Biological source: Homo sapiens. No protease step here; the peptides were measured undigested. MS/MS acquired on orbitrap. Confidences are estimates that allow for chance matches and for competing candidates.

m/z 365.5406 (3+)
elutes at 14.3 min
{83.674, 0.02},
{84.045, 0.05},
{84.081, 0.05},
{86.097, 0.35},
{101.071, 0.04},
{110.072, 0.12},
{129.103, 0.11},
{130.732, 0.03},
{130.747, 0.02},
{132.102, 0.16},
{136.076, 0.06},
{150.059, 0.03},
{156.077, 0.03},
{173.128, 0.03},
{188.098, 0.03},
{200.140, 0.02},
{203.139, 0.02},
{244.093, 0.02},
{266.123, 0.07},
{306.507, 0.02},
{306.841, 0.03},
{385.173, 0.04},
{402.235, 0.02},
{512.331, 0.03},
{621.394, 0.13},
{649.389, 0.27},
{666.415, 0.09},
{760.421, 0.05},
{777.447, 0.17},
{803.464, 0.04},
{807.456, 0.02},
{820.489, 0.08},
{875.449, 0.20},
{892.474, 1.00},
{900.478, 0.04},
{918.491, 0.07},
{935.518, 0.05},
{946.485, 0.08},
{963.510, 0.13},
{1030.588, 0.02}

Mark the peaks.
y_1 = 132.10; y_2 = 203.14; b_4 = 512.33; b_5 = 649.39; b_6 = 777.45; b_7 = 892.47; b_8 = 963.51; b_6-NH3 = 760.42; b_7-NH3 = 875.45; b_8-NH3 = 946.49; a_5 = 621.39; a_8 = 935.52; int QD = 244.09; int QH = 266.12; imm(Q-NH3) = 84.05; imm(K-NH3) = 84.08; imm(L/I) = 86.10; imm(Q) = 101.07; imm(H) = 110.07

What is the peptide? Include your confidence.
RKVQHQDAL, very strong

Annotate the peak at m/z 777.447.
The signal at m/z 777.447 corresponds to b_6, namely the first 6 residues (RKVQHQ), charge 1+.

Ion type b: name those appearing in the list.
b4, b5, b6, b7 and b8.